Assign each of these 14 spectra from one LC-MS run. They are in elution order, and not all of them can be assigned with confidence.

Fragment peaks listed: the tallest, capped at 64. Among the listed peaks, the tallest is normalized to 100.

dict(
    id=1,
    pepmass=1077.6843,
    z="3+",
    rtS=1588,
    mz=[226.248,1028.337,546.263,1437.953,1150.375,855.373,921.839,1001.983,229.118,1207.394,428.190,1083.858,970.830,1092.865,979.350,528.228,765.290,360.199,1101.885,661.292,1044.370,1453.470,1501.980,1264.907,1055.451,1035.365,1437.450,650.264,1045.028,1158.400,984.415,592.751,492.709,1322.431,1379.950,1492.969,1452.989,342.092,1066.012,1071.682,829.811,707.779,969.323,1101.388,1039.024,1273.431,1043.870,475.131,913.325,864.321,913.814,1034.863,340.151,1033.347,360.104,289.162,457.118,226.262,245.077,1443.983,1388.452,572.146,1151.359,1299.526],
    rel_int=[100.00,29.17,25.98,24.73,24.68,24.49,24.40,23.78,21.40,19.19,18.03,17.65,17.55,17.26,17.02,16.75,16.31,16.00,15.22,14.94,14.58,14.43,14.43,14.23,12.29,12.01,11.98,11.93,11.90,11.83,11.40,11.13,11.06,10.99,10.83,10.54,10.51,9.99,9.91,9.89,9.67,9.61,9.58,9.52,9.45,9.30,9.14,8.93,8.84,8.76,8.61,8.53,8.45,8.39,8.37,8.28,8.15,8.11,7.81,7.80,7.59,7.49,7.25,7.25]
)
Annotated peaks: 1028.337 is y19++; 546.263 is y6; 1437.953 is y26++ M+1; 1150.375 is y21++; 855.373 is y9; 921.839 is y18-H3PO4++; 229.118 is b2; 1207.394 is y22++; 428.190 is y9++; 1083.858 is y20-H2O++; 970.830 is y18++; 1092.865 is y20++; 979.350 is y19-H3PO4++; 528.228 is y11++; 765.290 is y15++; 360.199 is y4; 1101.885 is y21-H3PO4++ M+1; 661.292 is y7; 1044.370 is y20-H3PO4++ M+1; 1501.980 is y27++; 1264.907 is y23++; 1055.451 is y11; 1437.450 is y26++; 650.264 is y13++; 1045.028 is prec-H3PO4+++; 1158.400 is y22-H3PO4++; 984.415 is y10; 592.751 is y12++; 492.709 is y10++; 1322.431 is y24++; 1379.950 is y25++; 1492.969 is y27-H2O++; 1452.989 is y27-H3PO4++; 342.092 is internal EDD-H2O; 1071.682 is prec-H2O+++; 829.811 is y16++; 707.779 is y14++; 1101.388 is y21-H3PO4++; 1273.431 is y24-H3PO4++; 1043.870 is y20-H3PO4++; 475.131 is internal EDDD; 913.325 is y17++; 864.321 is y17-H3PO4++; 340.151 is b3-H2O; 360.104 is internal EDD; 289.162 is y3; 245.077 is internal ED; 1299.526 is y13
Call: EVEDDDDNDEDDS(ph)EDDDEAEGHDGEAGGR, probability 0.99
Cleavages seen: 23 of 28
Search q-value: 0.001
Protein: Nascent polypeptide-associated complex subunit alpha-like protein 3 (At5g13850, Q6ICZ8)
Species: Arabidopsis thaliana
Residues whose order the peaks leave open: E1-V2, G21-H22, G24-E25, G27-R29

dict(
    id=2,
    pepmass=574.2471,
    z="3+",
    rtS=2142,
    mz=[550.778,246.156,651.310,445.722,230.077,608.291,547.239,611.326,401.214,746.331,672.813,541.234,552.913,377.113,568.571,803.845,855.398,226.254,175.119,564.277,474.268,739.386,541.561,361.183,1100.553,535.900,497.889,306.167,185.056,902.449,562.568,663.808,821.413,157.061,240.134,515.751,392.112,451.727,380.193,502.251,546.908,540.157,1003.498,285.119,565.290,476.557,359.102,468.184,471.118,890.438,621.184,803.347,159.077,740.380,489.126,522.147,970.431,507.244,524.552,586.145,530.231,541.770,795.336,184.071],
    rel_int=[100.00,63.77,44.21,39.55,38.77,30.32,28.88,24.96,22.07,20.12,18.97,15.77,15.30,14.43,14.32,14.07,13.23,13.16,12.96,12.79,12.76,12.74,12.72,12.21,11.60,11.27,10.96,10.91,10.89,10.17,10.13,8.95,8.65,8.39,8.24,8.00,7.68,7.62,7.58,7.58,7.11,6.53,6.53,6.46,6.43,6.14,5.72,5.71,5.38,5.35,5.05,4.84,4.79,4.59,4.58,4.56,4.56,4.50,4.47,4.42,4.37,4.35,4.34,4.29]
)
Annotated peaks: 550.778 is y9++; 246.156 is y2; 230.077 is b2; 608.291 is y10++; 611.326 is y5; 746.331 is y12++; 672.813 is y11++; 552.913 is prec-CH4SO+++; 377.113 is b3; 568.571 is prec-NH3+++; 803.845 is y13++; 175.119 is y1; 474.268 is y4; 739.386 is y6; 361.183 is y3; 1100.553 is y9; 497.889 is y12+++; 306.167 is y5++; 902.449 is y7; 663.808 is y11-H2O++; 392.112 is internal N(deam)M(ox)E; 451.727 is y7++; 502.251 is y8++; 1003.498 is y8; 359.102 is b3-H2O; 621.184 is b5; 489.126 is b4-NH3; 541.770 is y9-H2O++; 795.336 is y13-NH3++
Call: NN(deam)M(ox)EDPTYQHIDAR, probability 0.75; N(deam)NM(ox)EDPTYQHIDAR, probability 0.20

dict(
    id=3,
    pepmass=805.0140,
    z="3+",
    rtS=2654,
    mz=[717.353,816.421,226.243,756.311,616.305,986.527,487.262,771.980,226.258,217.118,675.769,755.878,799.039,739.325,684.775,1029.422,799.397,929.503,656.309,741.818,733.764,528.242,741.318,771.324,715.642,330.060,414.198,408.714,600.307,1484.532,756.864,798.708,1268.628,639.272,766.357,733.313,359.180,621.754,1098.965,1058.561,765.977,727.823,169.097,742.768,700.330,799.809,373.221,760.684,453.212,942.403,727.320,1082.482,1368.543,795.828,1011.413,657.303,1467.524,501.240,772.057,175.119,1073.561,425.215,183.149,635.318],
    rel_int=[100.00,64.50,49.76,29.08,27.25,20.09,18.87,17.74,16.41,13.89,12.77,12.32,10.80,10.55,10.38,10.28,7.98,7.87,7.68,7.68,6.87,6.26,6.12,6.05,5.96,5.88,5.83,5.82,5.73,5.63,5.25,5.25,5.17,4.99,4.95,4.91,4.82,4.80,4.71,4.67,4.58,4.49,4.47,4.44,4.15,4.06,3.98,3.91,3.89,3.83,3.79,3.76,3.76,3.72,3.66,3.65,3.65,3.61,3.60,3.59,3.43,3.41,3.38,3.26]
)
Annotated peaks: 717.353 is y6; 816.421 is y7; 616.305 is y5; 986.527 is y9; 487.262 is y4; 217.118 is y2; 799.397 is y7-NH3; 929.503 is y8; 528.242 is b5; 771.324 is b7; 414.198 is b4; 408.714 is y7++; 600.307 is y12-H2O++; 1484.532 is b16; 639.272 is b6-NH3; 359.180 is y6++; 1098.965 is b22++; 727.823 is y14-H2O++ M+1; 700.330 is y6-NH3; 373.221 is y3; 727.320 is y14-H2O++; 1011.413 is b11-H3PO4; 501.240 is internal TENR; 1073.561 is y10
Call: VGEQNQN(deam)GGGS(ph)SSGSGLVTENRPT, probability 0.90
Cleavages seen: 12 of 23
Residues whose order the peaks leave open: V1-Q4, Q6-N7, G8-G14, P23-T24

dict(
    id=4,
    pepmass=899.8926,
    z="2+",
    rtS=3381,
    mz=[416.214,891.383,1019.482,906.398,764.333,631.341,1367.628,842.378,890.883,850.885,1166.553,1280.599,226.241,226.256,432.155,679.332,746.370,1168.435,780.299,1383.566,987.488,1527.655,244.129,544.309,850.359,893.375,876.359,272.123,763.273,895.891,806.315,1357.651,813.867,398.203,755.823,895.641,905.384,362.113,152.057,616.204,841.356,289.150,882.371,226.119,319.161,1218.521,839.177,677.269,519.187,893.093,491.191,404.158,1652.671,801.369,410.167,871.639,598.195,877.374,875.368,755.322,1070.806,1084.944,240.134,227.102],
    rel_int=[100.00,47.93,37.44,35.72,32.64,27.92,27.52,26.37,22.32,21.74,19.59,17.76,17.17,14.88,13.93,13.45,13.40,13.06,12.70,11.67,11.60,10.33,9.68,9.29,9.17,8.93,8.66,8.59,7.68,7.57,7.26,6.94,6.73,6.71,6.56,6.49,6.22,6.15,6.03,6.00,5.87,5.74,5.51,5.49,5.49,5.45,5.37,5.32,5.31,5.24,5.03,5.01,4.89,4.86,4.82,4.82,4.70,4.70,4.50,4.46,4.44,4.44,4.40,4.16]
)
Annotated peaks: 416.214 is y4; 891.383 is prec-NH3++; 1019.482 is y9; 906.398 is y8; 764.333 is y13++; 631.341 is y6; 1367.628 is y12; 842.378 is y15++; 890.883 is prec-H2O++; 1166.553 is y10; 1280.599 is y11; 432.155 is b4; 746.370 is y7; 1168.435 is b10; 780.299 is b7; 1383.566 is b12; 1527.655 is y13; 244.129 is a3; 544.309 is y5; 893.375 is b8; 876.359 is b8-NH3; 272.123 is b3; 763.273 is b7-NH3; 813.867 is y14++; 398.203 is y4-H2O; 755.823 is y13-NH3++; 362.113 is internal C(cam)SN; 616.204 is b6-NH3; 319.161 is y3; 519.187 is b5; 491.191 is a5; 404.158 is a4; 1652.671 is b15; 875.368 is b8-H2O; 755.322 is y13-H2O++
Call: N(deam)GVC(cam)SNFLC(cam)DSKPGDK, probability 0.99
Cleavages seen: 14 of 15
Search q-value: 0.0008
Residues whose order the peaks leave open: G14-D15

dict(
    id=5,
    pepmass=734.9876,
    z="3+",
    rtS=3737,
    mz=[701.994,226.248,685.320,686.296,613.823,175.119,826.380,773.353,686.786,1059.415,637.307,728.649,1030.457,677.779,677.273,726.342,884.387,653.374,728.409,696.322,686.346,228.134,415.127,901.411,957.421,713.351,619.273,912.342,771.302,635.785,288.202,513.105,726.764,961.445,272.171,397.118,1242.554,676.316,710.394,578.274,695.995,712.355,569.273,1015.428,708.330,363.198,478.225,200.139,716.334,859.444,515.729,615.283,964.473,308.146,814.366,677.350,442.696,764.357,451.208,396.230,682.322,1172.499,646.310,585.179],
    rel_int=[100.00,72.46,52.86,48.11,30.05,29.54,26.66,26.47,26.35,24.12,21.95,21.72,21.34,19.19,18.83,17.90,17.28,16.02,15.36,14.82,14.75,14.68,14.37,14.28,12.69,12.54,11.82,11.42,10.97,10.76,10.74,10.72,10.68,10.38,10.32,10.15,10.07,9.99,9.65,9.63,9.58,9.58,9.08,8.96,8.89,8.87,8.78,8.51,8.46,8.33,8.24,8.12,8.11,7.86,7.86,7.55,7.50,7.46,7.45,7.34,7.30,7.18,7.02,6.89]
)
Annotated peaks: 701.994 is prec-H3PO4+++; 175.119 is y1; 773.353 is y7; 1059.415 is b9; 728.649 is prec-H2O+++; 1030.457 is y9; 884.387 is y8-NH3; 901.411 is y8; 912.342 is b8; 961.445 is b9-H3PO4; 363.198 is y3; 478.225 is y4; 716.334 is y6; 515.729 is y9++; 615.283 is y5; 308.146 is y5++; 814.366 is b8-H3PO4; 442.696 is y8-NH3++; 451.208 is y8++; 1172.499 is b10
Call: SSRLS(ph)ADDFIEQGTHDTSR isolated at M+1, probability 0.35; SS(ph)RLSADDFIEQGTHDTSR isolated at M+1, probability 0.35; S(ph)SRLSADDFIEQGTHDTSR isolated at M+1, probability 0.30

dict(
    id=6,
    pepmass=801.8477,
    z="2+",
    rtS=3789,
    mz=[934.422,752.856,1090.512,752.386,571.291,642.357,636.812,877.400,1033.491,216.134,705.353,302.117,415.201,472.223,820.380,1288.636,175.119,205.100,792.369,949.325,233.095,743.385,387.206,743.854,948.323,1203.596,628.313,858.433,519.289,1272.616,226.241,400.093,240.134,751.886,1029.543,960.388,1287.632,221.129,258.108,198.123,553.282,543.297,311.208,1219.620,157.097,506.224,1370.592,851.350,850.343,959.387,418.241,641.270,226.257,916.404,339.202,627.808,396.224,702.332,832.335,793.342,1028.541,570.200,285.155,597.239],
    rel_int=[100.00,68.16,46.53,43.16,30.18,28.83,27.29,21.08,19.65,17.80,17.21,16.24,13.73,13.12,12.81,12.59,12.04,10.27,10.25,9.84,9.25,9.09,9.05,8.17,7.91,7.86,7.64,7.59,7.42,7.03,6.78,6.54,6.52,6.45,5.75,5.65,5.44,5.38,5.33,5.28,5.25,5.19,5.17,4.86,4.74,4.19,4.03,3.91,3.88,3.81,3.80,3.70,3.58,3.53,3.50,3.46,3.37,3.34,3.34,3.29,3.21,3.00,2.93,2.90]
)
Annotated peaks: 934.422 is y10; 752.856 is prec-H3PO4++; 1090.512 is y12; 571.291 is b6-H3PO4; 636.812 is y14-H3PO4++; 877.400 is y9; 1033.491 is y11; 705.353 is y7; 302.117 is b3-H3PO4; 415.201 is b4-H3PO4; 472.223 is b5-H3PO4; 820.380 is y8; 175.119 is y1; 205.100 is a2; 233.095 is b2; 1203.596 is y13; 628.313 is b7-H3PO4; 519.289 is y5; 1272.616 is y14-H3PO4; 400.093 is b3; 157.097 is internal GV; 1370.592 is y14; 418.241 is y4; 916.404 is y10-H2O; 702.332 is y15-H3PO4++; 570.200 is b5
Call: TMS(ph)LGVGGN(deam)GETSGVR, probability 0.90
Cleavages seen: 11 of 15
Residues whose order the peaks leave open: T1-M2, G10-E11, S13-V15

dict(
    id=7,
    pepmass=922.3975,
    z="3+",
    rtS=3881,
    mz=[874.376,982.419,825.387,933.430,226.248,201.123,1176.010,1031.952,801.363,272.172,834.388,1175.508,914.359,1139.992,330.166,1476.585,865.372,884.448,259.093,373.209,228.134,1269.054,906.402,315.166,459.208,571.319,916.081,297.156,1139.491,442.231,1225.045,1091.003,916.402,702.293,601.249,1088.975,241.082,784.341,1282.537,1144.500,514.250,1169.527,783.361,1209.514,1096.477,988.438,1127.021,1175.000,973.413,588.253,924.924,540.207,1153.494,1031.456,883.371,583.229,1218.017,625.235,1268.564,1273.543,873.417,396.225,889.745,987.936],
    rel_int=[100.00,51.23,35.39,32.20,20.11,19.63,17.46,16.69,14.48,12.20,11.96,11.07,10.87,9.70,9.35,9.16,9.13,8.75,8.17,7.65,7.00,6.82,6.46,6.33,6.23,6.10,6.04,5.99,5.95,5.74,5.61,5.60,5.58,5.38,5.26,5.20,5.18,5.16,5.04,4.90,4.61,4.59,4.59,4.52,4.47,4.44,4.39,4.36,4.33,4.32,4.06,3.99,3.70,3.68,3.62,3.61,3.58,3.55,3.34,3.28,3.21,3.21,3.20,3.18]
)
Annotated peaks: 982.419 is y18++; 933.430 is y18-H3PO4++; 201.123 is b2; 1031.952 is y19++; 801.363 is b7; 834.388 is y16-H3PO4++; 330.166 is b3; 259.093 is internal EE; 373.209 is y3; 459.208 is b4; 442.231 is y4-H3PO4; 702.293 is b6; 1088.975 is y20++; 241.082 is internal EE-H2O; 784.341 is b7-NH3; 1282.537 is y23++; 1144.500 is y21-H2O++; 514.250 is internal PTTVD; 1209.514 is y22-NH3++; 973.413 is y18-H2O++; 588.253 is b5; 540.207 is y4; 1153.494 is y21++; 883.371 is y16++; 1218.017 is y22++; 1273.543 is y23-H2O++
Call: SIEEENVPTTVDS(ph)GAADTTVKS(ph)PEK isolated at M+1, probability 0.30; SIEEENVPTTVDSGAADT(ph)TVKS(ph)PEK isolated at M+1, probability 0.25; SIEEENVPTTVDSGAADTT(ph)VKS(ph)PEK isolated at M+1, probability 0.15; SIEEENVPTT(ph)VDSGAADTTVKS(ph)PEK isolated at M+1, probability 0.15

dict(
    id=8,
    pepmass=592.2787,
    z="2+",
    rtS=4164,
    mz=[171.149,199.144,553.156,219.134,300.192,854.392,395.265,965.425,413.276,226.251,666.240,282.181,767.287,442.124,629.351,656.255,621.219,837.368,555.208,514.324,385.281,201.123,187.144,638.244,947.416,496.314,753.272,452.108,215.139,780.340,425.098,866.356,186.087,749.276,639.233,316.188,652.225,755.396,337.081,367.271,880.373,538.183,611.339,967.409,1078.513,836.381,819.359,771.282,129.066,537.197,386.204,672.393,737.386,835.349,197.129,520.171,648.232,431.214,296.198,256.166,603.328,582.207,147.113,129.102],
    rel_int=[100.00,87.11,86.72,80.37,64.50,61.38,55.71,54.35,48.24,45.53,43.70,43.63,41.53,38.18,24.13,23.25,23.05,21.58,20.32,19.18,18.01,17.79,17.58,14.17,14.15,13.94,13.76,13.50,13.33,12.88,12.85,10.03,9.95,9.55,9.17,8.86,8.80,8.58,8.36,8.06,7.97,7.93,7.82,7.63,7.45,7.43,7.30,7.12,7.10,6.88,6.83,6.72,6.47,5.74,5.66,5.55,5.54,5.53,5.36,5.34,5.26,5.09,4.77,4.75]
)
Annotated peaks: 171.149 is a2; 199.144 is b2; 219.134 is y2; 300.192 is b3; 395.265 is b4-H2O; 965.425 is b9; 413.276 is b4; 282.181 is b3-H2O; 629.351 is b6; 837.368 is b8; 555.208 is y5; 514.324 is b5; 385.281 is a4; 201.123 is y2-H2O; 187.144 is internal TI-CO; 947.416 is b9-H2O; 496.314 is b5-H2O; 753.272 is y7-H2O; 452.108 is internal DC(triox)GQ; 215.139 is internal TI; 780.340 is b7; 425.098 is internal TDC(triox)G; 866.356 is y8-H2O; 186.087 is internal GQ; 316.188 is internal TIT; 652.225 is y6-H2O; 337.081 is internal C(triox)GQ; 538.183 is y5-NH3; 611.339 is b6-H2O; 967.409 is y9-H2O; 1078.513 is b10; 819.359 is b8-H2O; 771.282 is y7; 537.197 is y5-H2O; 386.204 is y4-H2O; 197.129 is internal TI-H2O; 431.214 is internal TITD
Call: VVTITDC(triox)GQLS, probability 0.90
Cleavages seen: 9 of 10
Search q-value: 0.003
Protein: Peptidyl-prolyl cis-trans isomerase CYP18-4 (CYP18-4, Q42406)
Species: Arabidopsis thaliana
Residues whose order the peaks leave open: none

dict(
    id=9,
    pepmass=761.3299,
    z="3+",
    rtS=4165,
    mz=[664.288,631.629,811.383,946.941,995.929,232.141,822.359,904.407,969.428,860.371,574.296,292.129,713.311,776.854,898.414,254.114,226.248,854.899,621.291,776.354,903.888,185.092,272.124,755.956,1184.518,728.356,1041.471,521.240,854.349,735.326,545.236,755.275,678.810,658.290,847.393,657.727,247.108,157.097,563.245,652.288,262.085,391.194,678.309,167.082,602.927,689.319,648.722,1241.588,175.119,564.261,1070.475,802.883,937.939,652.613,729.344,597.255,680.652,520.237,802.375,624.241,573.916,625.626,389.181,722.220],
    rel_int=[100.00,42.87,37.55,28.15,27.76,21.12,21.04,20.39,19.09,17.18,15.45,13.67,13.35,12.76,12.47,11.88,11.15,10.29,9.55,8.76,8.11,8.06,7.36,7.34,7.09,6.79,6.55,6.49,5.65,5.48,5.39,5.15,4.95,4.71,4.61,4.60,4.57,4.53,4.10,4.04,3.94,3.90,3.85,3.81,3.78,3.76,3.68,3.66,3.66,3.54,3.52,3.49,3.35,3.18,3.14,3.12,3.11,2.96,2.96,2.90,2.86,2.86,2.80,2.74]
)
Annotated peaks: 664.288 is y20+++; 811.383 is y17-H3PO4++; 946.941 is y20-H3PO4++; 995.929 is y20++; 232.141 is y2; 860.371 is y17++; 574.296 is y6; 292.129 is b3; 713.311 is y21+++; 898.414 is y19-H3PO4++; 254.114 is internal PSS-H2O; 854.899 is y18-H3PO4++; 903.888 is y18++; 272.124 is internal PSS; 545.236 is b6-H2O; 678.810 is b14++ M+1; 563.245 is b6; 678.309 is b14++; 689.319 is y7; 175.119 is y1; 389.181 is b4
Call: SGFPSSPSVDSLHGAS(ph)N(deam)GVADGR, probability 0.60; something else, probability 0.40

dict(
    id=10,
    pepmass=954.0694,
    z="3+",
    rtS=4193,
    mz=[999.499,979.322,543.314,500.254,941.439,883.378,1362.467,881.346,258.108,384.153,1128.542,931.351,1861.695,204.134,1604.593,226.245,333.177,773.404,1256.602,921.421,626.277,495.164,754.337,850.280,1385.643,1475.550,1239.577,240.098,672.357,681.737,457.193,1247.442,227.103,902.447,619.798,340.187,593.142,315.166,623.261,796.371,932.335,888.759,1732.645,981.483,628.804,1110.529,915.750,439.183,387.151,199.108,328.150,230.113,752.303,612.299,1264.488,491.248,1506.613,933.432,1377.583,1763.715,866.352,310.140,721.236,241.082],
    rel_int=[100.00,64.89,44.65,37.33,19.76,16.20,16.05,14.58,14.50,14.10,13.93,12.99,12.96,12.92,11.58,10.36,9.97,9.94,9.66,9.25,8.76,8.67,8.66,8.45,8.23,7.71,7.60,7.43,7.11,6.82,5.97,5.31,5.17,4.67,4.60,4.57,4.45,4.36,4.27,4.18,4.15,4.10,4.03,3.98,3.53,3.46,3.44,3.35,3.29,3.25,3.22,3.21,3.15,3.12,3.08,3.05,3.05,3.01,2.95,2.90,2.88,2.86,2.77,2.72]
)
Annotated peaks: no ion series assigned
Call: unidentified

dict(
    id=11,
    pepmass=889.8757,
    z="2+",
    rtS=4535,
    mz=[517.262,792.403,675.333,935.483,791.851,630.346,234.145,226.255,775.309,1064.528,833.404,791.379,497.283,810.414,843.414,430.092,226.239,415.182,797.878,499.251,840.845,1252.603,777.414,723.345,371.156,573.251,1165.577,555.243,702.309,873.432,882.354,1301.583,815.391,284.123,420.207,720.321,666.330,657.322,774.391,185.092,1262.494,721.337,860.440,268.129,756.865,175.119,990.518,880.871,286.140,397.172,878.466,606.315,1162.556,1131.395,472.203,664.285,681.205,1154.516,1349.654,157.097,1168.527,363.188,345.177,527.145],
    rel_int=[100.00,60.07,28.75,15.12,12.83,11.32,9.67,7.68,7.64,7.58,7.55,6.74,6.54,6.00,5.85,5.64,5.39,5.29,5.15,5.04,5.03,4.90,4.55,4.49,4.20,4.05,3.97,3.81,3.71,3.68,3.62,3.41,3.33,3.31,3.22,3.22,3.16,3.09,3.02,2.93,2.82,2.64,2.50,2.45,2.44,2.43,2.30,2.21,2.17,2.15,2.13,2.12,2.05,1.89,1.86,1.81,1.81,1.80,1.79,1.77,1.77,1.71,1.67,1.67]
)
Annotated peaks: 517.262 is y5; 675.333 is y13++; 935.483 is y9; 630.346 is y6; 234.145 is y2; 1064.528 is y10; 430.092 is b3; 415.182 is internal PSTE; 499.251 is y5-H2O; 1252.603 is y12; 777.414 is y7; 371.156 is internal PGES; 573.251 is internal PSTEGT; 1165.577 is y11; 284.123 is internal PGE; 420.207 is y4; 666.330 is y13-H2O++; 185.092 is internal PS; 1262.494 is b11; 268.129 is internal PST-H2O; 756.865 is y14++; 880.871 is prec-H2O++; 286.140 is internal PST; 878.466 is y8; 1131.395 is b10-H2O; 472.203 is internal PSTEG; 1349.654 is y13; 157.097 is internal PS-CO; 363.188 is y3; 345.177 is y3-H2O; 527.145 is b4
Call: DC(triox)YPSTEGTFIPGESK, probability 0.90
Cleavages seen: 13 of 15
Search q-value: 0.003
Residues whose order the peaks leave open: D1-C2, S15-K16

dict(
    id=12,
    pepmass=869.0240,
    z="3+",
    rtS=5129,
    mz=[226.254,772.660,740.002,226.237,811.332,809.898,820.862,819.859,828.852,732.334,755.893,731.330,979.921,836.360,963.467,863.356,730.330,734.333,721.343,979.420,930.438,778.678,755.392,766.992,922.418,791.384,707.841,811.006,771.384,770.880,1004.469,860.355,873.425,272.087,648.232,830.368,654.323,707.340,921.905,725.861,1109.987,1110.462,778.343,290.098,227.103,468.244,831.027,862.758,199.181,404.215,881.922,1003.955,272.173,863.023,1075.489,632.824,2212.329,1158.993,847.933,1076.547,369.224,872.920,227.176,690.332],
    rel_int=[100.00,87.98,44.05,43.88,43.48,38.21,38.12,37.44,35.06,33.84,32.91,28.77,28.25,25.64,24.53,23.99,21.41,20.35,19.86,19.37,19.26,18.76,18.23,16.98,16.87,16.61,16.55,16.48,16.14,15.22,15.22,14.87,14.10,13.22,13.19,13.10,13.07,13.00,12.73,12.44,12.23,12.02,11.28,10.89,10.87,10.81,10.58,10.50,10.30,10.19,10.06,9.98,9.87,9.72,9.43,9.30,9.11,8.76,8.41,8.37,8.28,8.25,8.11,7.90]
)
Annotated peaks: 772.660 is y21+++; 809.898 is y15++; 979.921 is y18++ M+1; 836.360 is prec-H3PO4+++; 963.467 is y8; 863.356 is prec-H2O+++ M+1; 979.420 is y18++; 930.438 is y18-H3PO4++; 791.384 is y6; 811.006 is y22+++; 873.425 is y17-H3PO4++ M+1; 272.087 is b3-H2O; 648.232 is b6; 654.323 is y5; 921.905 is y17++; 290.098 is b3; 468.244 is y4; 1003.955 is y19-H3PO4++; 863.023 is prec-H2O+++; 632.824 is y11++; 1076.547 is y9; 872.920 is y17-H3PO4++; 690.332 is y12++
Call: SSDPNM(ox)N(deam)GS(ph)PAADTSLTAHWFSSK, probability 0.90
Cleavages seen: 12 of 23
Residues whose order the peaks leave open: P4-M6, G8-S9, P10-A12, T14-S15, T17-A18, F21-K24

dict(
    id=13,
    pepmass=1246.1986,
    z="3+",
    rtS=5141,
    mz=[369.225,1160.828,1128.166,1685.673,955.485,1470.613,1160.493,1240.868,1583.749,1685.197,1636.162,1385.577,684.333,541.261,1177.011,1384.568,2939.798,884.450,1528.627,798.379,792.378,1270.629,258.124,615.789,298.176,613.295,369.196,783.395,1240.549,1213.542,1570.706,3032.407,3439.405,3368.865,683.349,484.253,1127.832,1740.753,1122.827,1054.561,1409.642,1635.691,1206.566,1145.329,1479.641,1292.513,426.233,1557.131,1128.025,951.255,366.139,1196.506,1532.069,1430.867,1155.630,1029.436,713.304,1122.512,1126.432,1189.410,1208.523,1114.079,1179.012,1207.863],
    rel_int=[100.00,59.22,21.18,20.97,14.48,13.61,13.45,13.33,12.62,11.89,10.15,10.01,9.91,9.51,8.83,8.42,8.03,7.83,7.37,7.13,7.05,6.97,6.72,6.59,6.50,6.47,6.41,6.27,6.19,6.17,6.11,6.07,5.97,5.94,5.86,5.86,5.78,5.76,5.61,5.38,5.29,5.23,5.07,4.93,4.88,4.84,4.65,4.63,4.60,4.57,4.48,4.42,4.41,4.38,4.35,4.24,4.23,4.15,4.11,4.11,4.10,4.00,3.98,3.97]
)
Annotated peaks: 369.225 is y3; 955.485 is y9; 1160.493 is y33+++; 1583.749 is y15; 1385.577 is b13 M+1; 684.333 is y6; 541.261 is internal PLSQN(deam); 1177.011 is y22++; 1384.568 is b13; 884.450 is y8; 798.379 is b7; 792.378 is y15++; 1270.629 is y12; 258.124 is b2; 298.176 is internal PLS; 613.295 is y5; 783.395 is y7; 1213.542 is prec-H3PO4+++; 683.349 is b6; 484.253 is y4; 1054.561 is y10; 1635.691 is b32-H3PO4++; 426.233 is internal PLSQ; 1128.025 is y22-H3PO4++
Call: WAPLSQN(deam)GNGNEDGKS(ph)ESNSPSEDTVATVAEDPPR, probability 0.45; WAPLSQNGN(deam)GNEDGKS(ph)ESNSPSEDTVATVAEDPPR, probability 0.35; WAPLSQNGNGN(deam)EDGKS(ph)ESNSPSEDTVATVAEDPPR, probability 0.05; something else, probability 0.15

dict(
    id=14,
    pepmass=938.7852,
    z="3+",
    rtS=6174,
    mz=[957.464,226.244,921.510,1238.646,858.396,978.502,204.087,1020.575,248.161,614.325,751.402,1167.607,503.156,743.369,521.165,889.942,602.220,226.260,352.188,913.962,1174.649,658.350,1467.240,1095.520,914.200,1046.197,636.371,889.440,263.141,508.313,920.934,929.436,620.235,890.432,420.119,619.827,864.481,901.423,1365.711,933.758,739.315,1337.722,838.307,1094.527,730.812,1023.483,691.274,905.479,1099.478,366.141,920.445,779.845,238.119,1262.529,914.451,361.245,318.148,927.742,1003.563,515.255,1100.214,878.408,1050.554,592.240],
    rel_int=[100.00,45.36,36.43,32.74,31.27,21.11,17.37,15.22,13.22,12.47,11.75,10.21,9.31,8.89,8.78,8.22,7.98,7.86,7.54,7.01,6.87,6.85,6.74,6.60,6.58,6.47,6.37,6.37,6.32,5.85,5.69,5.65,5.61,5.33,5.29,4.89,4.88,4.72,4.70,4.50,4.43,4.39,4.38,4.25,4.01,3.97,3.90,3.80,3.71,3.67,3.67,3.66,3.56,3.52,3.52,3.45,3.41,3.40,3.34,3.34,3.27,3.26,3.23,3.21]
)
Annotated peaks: 957.464 is b8; 921.510 is y8; 1238.646 is y11; 858.396 is b7; 1020.575 is y9; 248.161 is y2; 614.325 is b5; 751.402 is y6; 1167.607 is y10; 743.369 is b6; 521.165 is internal PC(triox)GNT; 1174.649 is y11-CH4SO; 636.371 is y5; 508.313 is y4; 920.934 is y17-NH3++; 929.436 is y17++; 620.235 is internal PC(triox)GNTV; 420.119 is internal PC(triox)GN; 619.827 is y11++; 864.481 is y7; 739.315 is b13++; 1337.722 is y12; 779.845 is b14-H2O++; 1262.529 is b11; 361.245 is y3; 318.148 is internal VAM(ox); 515.255 is b4
Call: RQETVEDVPC(triox)GNTVAM(ox)VGLDQFITK, probability 0.85; something else, probability 0.15
Cleavages seen: 17 of 24
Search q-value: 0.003
Protein: Elongation factor 2 (LOS1, Q9ASR1)
Species: Arabidopsis thaliana
Residues whose order the peaks leave open: R1-T4, P9-G11, N12-T13, T24-K25

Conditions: The sample material stems from Arabidopsis thaliana. The protease here was trypsin. Data were collected with HCD fragmentation on Q Exactive.